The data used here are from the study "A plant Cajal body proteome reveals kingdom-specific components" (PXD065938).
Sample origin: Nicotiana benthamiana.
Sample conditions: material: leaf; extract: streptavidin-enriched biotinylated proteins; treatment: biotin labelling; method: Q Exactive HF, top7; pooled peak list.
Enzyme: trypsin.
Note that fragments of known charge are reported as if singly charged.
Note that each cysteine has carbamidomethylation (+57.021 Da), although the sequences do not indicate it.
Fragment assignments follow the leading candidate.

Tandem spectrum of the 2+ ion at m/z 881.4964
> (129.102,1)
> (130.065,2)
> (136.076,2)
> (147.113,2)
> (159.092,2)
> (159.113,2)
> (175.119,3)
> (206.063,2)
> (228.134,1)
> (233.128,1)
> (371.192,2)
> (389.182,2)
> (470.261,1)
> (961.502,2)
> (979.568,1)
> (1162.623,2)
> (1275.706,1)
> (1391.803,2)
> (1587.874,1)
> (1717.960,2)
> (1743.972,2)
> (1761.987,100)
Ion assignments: 175.119: y1 +R, 979.568: y8, 1391.803: y12, 371.192: b4, 470.261: b5 +V, 1587.874: b15, 1162.623: y10-NH3, 1275.706: y11-NH3, 1761.987: prec, 136.076: imm. Y
Possible sequences: {"VAAEVIAEYTVTALRR": "90%"}
Modifications: none
Chemical formula: C78H132N22O24
Mass error: -0.1 ppm
Measured neutral mass: 1760.978 Da
Order not fixed by the main ion series: V1-E4, I6-E8, Y9-R15